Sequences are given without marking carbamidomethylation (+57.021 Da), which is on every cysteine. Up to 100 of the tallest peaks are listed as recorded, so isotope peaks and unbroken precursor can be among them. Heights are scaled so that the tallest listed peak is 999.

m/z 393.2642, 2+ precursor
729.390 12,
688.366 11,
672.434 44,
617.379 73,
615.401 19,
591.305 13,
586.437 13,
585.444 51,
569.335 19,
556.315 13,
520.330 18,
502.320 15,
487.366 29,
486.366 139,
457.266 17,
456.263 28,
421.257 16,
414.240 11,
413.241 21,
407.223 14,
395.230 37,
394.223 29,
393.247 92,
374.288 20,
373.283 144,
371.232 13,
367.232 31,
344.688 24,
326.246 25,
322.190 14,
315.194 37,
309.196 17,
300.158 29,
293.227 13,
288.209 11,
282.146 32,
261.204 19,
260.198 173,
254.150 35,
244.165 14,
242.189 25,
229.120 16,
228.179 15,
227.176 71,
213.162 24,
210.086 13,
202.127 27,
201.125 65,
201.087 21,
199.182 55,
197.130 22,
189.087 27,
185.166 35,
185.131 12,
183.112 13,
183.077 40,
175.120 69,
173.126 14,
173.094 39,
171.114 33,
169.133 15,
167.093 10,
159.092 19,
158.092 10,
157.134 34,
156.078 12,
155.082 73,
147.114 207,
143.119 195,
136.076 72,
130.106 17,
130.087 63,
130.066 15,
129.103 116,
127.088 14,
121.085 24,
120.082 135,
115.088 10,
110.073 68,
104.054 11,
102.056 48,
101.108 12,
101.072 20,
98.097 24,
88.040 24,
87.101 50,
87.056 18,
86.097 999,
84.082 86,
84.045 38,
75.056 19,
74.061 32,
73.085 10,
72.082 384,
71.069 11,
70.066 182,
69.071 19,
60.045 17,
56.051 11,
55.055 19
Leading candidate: EAVLLLK (prob. 0.65); or something else (prob. 0.35)
Precursor neutral mass: 784.514 Da
Fragment matches: 86.10 imm(L/I), 72.08 imm(V), 147.11 y1, 143.12 internal AV-CO, 260.20 y2, 373.28 y3, 486.37 y4, 129.10 y1-H2O, 84.08 imm(K-NH3), 227.18 internal LL, 130.09 y1-NH3, 199.18 internal LL-CO, 585.44 y5, 87.10 imm(L/I) M+1, 102.06 a1, 183.08 b2-H2O, 173.09 a2, 84.05 imm(E-H2O), 395.23 b4-H2O, 185.17 internal VL-CO, 171.11 internal AV, 282.15 b3-H2O, 300.16 b3, 487.37 y4 M+1, 242.19 y2-H2O, 326.25 internal VLL, 213.16 internal VL, 201.09 b2, 413.24 b4, 374.29 y3 M+1, 261.20 y2 M+1, 130.11 y1-H2O M+1, 228.18 internal LL M+1, 101.11 imm(K), 73.09 imm(V) M+1

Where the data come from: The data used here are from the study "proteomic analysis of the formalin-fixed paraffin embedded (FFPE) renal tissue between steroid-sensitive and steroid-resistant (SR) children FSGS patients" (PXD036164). Sample organism: Homo sapiens. Sample conditions: material: kidney biopsy, formalin-fixed paraffin-embedded; clinical group: focal segmental glomerulosclerosis (children). The protein sample was treated with trypsin for digestion. Recorded with HCD fragmentation (instrument: Q Exactive HF).